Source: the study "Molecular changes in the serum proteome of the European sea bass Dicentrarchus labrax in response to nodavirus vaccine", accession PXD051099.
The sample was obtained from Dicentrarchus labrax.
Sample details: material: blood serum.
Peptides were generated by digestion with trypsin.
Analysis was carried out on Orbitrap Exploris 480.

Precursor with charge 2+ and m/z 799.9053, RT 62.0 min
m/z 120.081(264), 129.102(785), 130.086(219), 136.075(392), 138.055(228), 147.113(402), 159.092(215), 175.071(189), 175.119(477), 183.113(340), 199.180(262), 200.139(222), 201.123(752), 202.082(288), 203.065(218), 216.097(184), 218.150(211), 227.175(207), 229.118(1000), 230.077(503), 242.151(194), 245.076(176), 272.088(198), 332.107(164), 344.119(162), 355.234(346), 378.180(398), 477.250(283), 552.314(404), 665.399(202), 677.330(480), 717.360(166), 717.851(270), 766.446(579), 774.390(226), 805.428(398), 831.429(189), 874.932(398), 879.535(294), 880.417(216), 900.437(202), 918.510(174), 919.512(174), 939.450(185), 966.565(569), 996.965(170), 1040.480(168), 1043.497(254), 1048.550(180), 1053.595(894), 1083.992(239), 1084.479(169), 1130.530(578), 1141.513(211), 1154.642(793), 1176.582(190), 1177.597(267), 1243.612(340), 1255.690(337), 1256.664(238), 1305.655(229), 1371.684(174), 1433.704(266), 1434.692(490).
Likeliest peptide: NDNTTSSLTITYLR (prob. 0.99)
Molecular formula: C67H111N19O26 | Precursor mass error: +0.8 ppm | Explained intensity: 31% | Bonds covered: 10 of 13 | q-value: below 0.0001 | Source protein: B30.2/SPRY domain-containing protein (si:ch211-14a17.10, A0A8P4GA14) | Location: 661-674 | Organism: Dicentrarchus labrax | Residues whose order the peaks leave open: N1-D2, T11-L13
Peak identities:
| m/z | ion |
|---|---|
| 136.075 | Y immonium |
| 175.119 | y1 |
| 202.082 | a2 |
| 230.077 | b2 |
| 344.119 | b3 |
| 552.314 | y4 |
| 665.399 | y5 |
| 766.446 | y6 |
| 879.535 | y7 |
| 966.565 | y8 |
| 1053.595 | y9 |
| 1130.530 | b11-H2O |
| 1154.642 | y10 |
| 1255.690 | y11 |
Looks chimeric with: IDSSDESNIEQEEIKAEVC[+57.0215]AK (3+, m/z 798.70): y1 147.113, y2 218.150, b2 229.118, y3 378.180, y4 477.250, y6 677.330, y7 805.428, y8 918.510, y12 1433.704